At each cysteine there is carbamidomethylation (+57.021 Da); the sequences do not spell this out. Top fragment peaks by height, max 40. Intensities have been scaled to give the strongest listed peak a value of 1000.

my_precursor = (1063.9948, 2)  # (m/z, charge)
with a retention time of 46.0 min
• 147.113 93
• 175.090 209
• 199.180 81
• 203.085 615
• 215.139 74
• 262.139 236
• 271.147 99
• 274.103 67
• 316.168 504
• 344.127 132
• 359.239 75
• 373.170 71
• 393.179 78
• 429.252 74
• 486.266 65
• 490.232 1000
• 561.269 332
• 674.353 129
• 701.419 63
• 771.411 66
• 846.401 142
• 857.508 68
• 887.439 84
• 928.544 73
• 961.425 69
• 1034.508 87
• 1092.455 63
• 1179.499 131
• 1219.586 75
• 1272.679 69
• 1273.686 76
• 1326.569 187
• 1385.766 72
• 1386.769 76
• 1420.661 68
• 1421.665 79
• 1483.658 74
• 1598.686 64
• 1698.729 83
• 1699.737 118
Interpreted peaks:
- y1 +K, 147.113
- y2 +D, 262.139
- y3 +M, 393.179
- y4 +P, 490.232
- y5 +A, 561.269
- y6 +I, 674.353
- y8 +GD, 846.401
- y9 +D, 961.425
- y11 +SM, 1179.499
- y12 +F, 1326.569
- y16, 1698.729
- b2 +AM, 203.085
- b3 +I, 316.168
- b4 +I, 429.252
- a2, 175.090
- int. IT, 215.139
- int. TDG, 274.103
- int. PMD, 344.127
- int. TDGV, 373.170
- y16 iso1, 1699.737
Possible identities:
1) AMIITDGVFSMDGDIAPMDK - 0.99
Modifications: none | Elemental formula: C91H147N21O31S3 | Monoisotopic mass: 2125.9734 Da | Error: +0.8 ppm | Matched intensity: 75% | Backbone bonds with an ion: 13 of 19 | Protein: 8-amino-7-oxononanoate synthase (COPRO5265_1289, B5Y9Z4) | Residues: 171-190 | Taxon: Coprothermobacter proteolyticus | Residues the ladder does not order: A1-M2, T5-V8, S10-M11, G13-D14

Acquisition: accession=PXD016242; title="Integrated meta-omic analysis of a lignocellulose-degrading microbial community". Proteins were subjected to digestion with trypsin. Instrument and fragmentation method: Q Exactive, HCD.